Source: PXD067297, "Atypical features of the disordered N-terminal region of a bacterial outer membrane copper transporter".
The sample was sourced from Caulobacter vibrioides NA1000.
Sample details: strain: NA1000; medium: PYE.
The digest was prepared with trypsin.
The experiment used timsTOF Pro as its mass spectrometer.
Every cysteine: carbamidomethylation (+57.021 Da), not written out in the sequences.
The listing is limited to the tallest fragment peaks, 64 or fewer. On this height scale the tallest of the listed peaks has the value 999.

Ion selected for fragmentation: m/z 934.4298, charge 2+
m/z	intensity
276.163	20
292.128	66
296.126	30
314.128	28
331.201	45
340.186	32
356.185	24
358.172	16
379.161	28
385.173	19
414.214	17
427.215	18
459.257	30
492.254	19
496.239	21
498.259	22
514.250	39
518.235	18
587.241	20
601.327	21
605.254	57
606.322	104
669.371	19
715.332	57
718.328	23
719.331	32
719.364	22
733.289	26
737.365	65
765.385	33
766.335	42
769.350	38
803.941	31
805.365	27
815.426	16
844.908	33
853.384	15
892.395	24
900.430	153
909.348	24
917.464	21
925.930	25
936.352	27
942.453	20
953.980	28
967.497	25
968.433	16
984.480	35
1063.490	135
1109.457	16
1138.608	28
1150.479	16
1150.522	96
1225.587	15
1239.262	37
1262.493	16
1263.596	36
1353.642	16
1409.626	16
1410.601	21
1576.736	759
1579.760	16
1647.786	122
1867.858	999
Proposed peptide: YGAPESLSYYMFQSPK, probability 0.99
Formula: C87H122N18O26S; Calculated monoisotopic mass: 1866.8498 Da; Error: -2.6 ppm; Intensity explained: 74%; Bond coverage: 11 of 15; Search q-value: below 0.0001; Source protein: Lysine--tRNA ligase (lysS, B8GXH3); Taxon: Caulobacter vibrioides; Neutral mass: 1866.845 Da
Ions assigned: 292.13 b3, 331.20 y3, 385.17 int(APES), 427.22 int(PESL), 459.26 y4, 514.25 int(PESLS), 518.24 b5, 587.24 b6-H2O, 605.25 b6, 606.32 y5, 718.33 b7, 719.36 y6-H2O, 737.37 y6, 805.37 b8, 900.43 y7, 925.93 parent-NH3++, 968.43 b9, 1063.49 y8, 1150.52 y9, 1263.60 y10, 1409.63 b12, 1576.74 y13, 1647.79 y14, 1867.86 parent